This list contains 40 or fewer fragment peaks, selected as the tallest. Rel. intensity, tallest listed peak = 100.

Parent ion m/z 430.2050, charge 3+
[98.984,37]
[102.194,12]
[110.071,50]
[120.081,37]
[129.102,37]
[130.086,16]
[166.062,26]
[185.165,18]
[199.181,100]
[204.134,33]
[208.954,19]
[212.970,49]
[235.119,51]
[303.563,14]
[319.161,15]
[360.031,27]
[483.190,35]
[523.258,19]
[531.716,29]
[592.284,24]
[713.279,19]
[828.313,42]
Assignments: 204.13 (y2+ +GK) | 319.16 (y3+ +D) | 713.28 (y6+ +GYC(pam)) | 828.31 (y7+ +N(deam)) | 483.19 (y8++ +H) | 531.72 (y9++ +P) | 129.10 (y1-H2O+) | 130.09 (y1-NH3+) | 199.18 (a2+) | 235.12 (internal-PH) | 110.07 (immonium H)
Proposed sequence: LIPHN(deam)GYC(pam)DGK
Match confidence: very high
Close rivals: none in contention
Modifications: deamidation on N5 and propionamide on C8; Elemental formula: C56H85N15O18S; Theoretical neutral mass: 1287.5918 Da; Precursor mass error: +1.1 ppm; Backbone bonds with an ion: 6 of 10; Species: Bos taurus; Order not shown by the fragments: G6-C8, G10-K11

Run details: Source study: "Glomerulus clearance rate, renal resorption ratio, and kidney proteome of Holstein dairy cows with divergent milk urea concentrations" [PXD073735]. The sample was sourced from Bos taurus. Sample conditions: strain: German Holstein; material: kidney cortex and medulla; medium: total mixed ration, 15% crude protein. Cleaved with trypsin. Data acquired on Q Exactive HF.